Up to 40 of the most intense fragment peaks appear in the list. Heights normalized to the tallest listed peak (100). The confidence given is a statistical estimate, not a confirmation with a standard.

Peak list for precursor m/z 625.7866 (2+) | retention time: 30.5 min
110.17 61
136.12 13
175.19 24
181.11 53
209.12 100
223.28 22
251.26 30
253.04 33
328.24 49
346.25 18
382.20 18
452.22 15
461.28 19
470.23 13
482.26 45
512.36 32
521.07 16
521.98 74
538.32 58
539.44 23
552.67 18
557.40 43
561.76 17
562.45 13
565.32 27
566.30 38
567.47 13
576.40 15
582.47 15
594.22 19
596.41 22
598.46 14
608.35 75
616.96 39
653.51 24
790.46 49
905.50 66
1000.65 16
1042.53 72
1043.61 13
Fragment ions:
- immonium Y, 136.12
- y1, 175.19
- a2, 181.11
- b2, 209.12
- b3-H2O, 328.24
- b3, 346.25
- b4, 461.28
- y8++, 521.98
- y4, 538.32
- y4 isotope, 539.44
- y9++, 557.40
- b5, 598.46
- p-H2O++, 616.96
- y5, 653.51
- y6, 790.46
- y7, 905.50
- y8, 1042.53
- y8 isotope, 1043.61
Best match: HAHDHDYVTR
Assignment confidence: very high, 99%
Runners-up: none in contention
Intensity explained: 57%; Cleavages seen: 7 of 9; Precursor neutral mass: 1249.559 Da; Order taken from the database: Y7-T9

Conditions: Conditions of this sample: organism: Salmonella enterica serovar Typhimurium; material: cells; medium: M9CA medium with glucose. Proteolysis was carried out with trypsin. The spectra were recorded on Orbitrap Fusion Lumos. Fragment m/z values are accurate only to about 0.5.